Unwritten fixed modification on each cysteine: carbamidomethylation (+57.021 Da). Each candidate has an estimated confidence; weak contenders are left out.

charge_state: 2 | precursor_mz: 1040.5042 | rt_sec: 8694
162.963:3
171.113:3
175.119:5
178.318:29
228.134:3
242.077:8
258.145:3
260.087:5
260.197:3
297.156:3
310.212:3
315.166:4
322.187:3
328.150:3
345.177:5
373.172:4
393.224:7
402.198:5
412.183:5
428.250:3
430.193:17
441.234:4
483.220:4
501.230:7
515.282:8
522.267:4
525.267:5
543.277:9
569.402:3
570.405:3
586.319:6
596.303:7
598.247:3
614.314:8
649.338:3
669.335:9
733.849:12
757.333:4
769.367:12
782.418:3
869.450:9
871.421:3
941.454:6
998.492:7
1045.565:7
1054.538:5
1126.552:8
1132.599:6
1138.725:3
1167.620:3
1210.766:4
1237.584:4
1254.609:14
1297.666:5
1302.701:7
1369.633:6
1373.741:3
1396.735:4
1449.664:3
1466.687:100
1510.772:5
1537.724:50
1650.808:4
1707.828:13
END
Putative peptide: DSGIGIAPDQQESIFEAFR
Posterior probability: 0.99
Calculated mass: 2078.9909 Da
Precursor error: +1.4 ppm
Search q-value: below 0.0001
Order not shown by the fragments: D1-G3
Peak identities: 1466.687 [y12+], 1537.724 [y13+], 430.193 [b5+], 1254.609 [y10+], 1707.828 [y15+], 733.849 [y12++], 769.367 [y13++], 543.277 [b6+], 669.335 [y5+], 869.450 [y7+], 515.282 [a6+], 1126.552 [y9+], 614.314 [b7+], 242.077 [b3-H2O+], 596.303 [b7-H2O+], 998.492 [y8+], 393.224 [y3+], 1369.633 [y11+], 586.319 [a7+], 175.119 [y1+], 345.177 [a4+], 260.087 [b3+], 412.183 [b5-H2O+], 525.267 [b6-H2O+], 402.198 [a5+], 522.267 [y4+], 373.172 [b4+], 315.166 [int. SGIG], 1650.808 [y14+], 1237.584 [y10-NH3+], 228.134 [int. GIG], 258.145 [int. SGI], 322.187 [y2+], 171.113 [int. GI], 1449.664 [y12-NH3+], 598.247 [int. PDQQE], 782.418 [y6+]

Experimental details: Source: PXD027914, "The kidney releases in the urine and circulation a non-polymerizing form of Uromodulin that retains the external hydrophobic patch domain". Sample details: organism: Homo sapiens; method: Orbitrap Fusion Lumos, trypsin digest, EThcD. The proteins underwent trypsin digestion. Fragmentation | HCD.